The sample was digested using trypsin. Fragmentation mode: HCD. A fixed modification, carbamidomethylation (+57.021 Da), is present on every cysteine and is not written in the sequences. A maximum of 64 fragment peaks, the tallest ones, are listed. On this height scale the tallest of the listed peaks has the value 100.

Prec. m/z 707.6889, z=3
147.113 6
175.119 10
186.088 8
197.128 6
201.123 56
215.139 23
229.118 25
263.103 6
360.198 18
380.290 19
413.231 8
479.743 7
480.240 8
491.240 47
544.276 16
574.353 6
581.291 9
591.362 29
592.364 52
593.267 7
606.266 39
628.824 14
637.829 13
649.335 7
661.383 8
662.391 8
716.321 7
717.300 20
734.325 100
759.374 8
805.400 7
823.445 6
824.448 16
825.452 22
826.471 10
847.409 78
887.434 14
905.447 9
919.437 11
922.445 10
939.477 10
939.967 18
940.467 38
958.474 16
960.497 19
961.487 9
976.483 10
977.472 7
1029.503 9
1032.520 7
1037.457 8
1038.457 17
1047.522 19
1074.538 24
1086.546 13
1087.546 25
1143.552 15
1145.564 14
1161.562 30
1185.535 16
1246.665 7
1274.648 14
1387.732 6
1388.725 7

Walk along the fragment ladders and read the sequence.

In neutral form, the 3+ precursor at m/z 707.6889 has a mass of 2120.045 Da.

y series, reading in from the C-terminus, initial value water plus a proton (19.018):
y1 175.119: +156.101 = R
y3 360.198: +185.079 = possibly A + N, or G + Q (order not shown)
y4 491.240: +131.042 = M
y5 606.266: +115.026 = D
y6 734.325: +128.059 = Q
y7 847.409: +113.084 = L/I
y8 960.497: +113.088 = L/I
y9 1074.538: +114.041 = N
y10 1145.564: +71.026 = A
The gap from the last y ion to the whole peptide (MH+) is 975.49, which corresponds to a gap (residues unknown)

Starting from a proton (1.007), the b series reads from the N-terminus:
b 649.335: +648.328 = a gap (residues unknown)
b 905.447: +256.112 = tentatively Q + Q
b 976.483: +71.036 = A
b 1047.522: +71.039 = A
b 1161.562: +114.040 = N
b 1274.648: +113.086 = L/I
b 1387.732: +113.084 = L/I

From these steps alone: [gap 648.328][gap 256.112]AANLLQDM[gap 185.079]R. Any L could be I.

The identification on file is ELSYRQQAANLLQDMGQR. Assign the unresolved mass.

648.328 Da is ELSYR, whose residues add up to 648.323.
256.112 Da is QQ, whose residues add up to 256.117.
185.079 Da is GQ, whose residues add up to 185.080.
The peptide's calculated mass is 2120.043 Da.

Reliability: 99%
Fragment assignments: 175.119 y1 | 186.088 int AN | 201.123 int LS | 215.139 a2 | 360.198 y3 | 479.743 b8-H2O^2+ | 480.240 b8-H2O^2+ isotope | 491.240 y4 | 581.291 b10^2+ | 606.266 y5 | 628.824 b11-H2O^2+ | 637.829 b11^2+ | 649.335 b5 | 716.321 y6-H2O | 717.300 y6-NH3 | 734.325 y6 | 759.374 b6-H2O | 847.409 y7 | 887.434 b7-H2O | 905.447 b7 | 939.967 y16^2+ | 940.467 y16^2+ isotope | 958.474 b8-H2O | 960.497 y8 | 976.483 b8 | 1029.503 b9-H2O | 1047.522 b9 | 1074.538 y9 | 1143.552 b10-H2O | 1145.564 y10 | 1161.562 b10 | 1274.648 b11 | 1387.732 b12 | 1388.725 b12 isotope